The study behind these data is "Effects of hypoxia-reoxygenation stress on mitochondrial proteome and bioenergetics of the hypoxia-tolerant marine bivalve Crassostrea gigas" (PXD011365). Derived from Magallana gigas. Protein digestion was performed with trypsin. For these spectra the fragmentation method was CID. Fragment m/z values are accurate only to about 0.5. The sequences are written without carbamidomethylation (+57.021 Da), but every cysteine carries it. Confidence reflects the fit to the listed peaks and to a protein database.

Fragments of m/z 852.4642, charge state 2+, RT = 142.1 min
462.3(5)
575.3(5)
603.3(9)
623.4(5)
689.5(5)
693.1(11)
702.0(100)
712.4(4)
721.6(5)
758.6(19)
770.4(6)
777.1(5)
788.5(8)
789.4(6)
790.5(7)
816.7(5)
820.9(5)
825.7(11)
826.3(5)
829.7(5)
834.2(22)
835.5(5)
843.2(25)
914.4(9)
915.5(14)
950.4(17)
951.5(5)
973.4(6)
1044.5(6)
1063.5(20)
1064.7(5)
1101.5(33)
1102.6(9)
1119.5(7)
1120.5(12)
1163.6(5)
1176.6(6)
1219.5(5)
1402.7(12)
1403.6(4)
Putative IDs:
  STLPEILCNTLTLTK (prob. 99%)
Error: -2.2 ppm
Matched intensity: 58%
Bond coverage: 8 of 14
Residues whose order the peaks leave open: S1-T2, P4-E5, N9-T10, T12-K15
Explained peaks:
* 462.3 = y4
* 575.3 = y5
* 790.5 = y7
* 950.4 = y8
* 1063.5 = y9
* 1176.6 = y10
* 1402.7 = y12
* 702.0 = y12++
* 758.6 = y13++
* 914.4 = b8
* 693.1 = y12-H2O++
* 623.4 = b6-H2O
* 1101.5 = a10
* 951.5 = y8 M+1
* 1064.7 = y9 M+1
* 1403.6 = y12 M+1